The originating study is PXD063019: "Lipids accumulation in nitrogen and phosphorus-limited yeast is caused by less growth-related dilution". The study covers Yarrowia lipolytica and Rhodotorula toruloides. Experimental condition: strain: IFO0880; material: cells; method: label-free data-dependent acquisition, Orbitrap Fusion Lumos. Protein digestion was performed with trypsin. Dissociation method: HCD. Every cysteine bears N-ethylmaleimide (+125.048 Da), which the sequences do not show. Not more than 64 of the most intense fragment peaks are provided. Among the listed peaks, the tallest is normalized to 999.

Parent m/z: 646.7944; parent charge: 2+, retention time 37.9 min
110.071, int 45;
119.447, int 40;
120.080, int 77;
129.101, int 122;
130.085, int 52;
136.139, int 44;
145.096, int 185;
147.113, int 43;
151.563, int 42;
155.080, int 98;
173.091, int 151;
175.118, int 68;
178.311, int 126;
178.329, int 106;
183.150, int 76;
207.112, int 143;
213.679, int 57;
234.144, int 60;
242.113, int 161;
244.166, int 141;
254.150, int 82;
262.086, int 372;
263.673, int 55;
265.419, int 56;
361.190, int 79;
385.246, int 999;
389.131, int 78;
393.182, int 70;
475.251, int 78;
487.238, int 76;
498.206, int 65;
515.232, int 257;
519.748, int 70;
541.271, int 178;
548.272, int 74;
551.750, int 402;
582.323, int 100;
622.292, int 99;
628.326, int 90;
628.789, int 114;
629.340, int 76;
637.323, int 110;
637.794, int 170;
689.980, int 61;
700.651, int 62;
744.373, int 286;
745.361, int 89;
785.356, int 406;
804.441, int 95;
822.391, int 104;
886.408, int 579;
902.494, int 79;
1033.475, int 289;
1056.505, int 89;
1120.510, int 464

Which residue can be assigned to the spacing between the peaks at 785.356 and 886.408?
Delta = 101.052; match: threonine (T) (residue mass 101.048).

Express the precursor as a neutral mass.
Taking the proton mass 1.00728 off the m/z and then multiplying by 2 gives 1291.574 Da.

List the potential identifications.
ATSFTYM[Oxidation]VNDK (99%)

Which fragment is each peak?
ion	m/z
y1	147.113
y4	475.251
y5	622.292
y6	785.356
y6++	393.182
y7	886.408
y8	1033.475
y9	1120.510
b2	173.091
y1-NH3	130.085
y9-CH4SO	1056.505
y9-H2O++	551.750
b2-H2O	155.080
b3-H2O	242.113
a2	145.096
parent-H2O++	637.794
Imm-F	120.080

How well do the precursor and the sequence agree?
Compared with the calculated m/z (646.7950), the error amounts to -0.9 ppm.

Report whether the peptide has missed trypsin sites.
No site was missed.

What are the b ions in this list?
b2.

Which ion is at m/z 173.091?
The peak at m/z 173.091 is b2: the first 2 residues (AT), charge 1+.